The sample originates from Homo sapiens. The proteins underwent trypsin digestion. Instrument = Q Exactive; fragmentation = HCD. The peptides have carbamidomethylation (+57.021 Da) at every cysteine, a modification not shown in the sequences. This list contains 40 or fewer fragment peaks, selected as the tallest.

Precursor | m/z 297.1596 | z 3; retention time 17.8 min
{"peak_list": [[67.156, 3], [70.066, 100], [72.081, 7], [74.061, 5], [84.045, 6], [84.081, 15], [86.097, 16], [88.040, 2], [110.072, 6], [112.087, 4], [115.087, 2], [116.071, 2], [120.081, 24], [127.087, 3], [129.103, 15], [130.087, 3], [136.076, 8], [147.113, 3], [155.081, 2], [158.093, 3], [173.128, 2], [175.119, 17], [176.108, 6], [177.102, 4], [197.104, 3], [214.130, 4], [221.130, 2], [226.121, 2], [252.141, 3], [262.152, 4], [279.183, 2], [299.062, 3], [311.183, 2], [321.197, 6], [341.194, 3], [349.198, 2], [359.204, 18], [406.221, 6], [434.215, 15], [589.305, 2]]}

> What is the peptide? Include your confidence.
  GRYGPPSR - secure, 99%

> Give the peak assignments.
y1 (175.119) | y2 (262.152) | y3 (359.204) | y6(3+) (226.121) | b2 (214.130) | b4 (434.215) | y1-NH3 (158.093) | y3-H2O (341.194) | b2-NH3 (197.104) | a3 (349.198) | a4 (406.221) | internal GP-CO (127.087) | internal GP (155.081) | P immonium (70.066) | R-NH3 immonium (112.087) | Y immonium (136.076)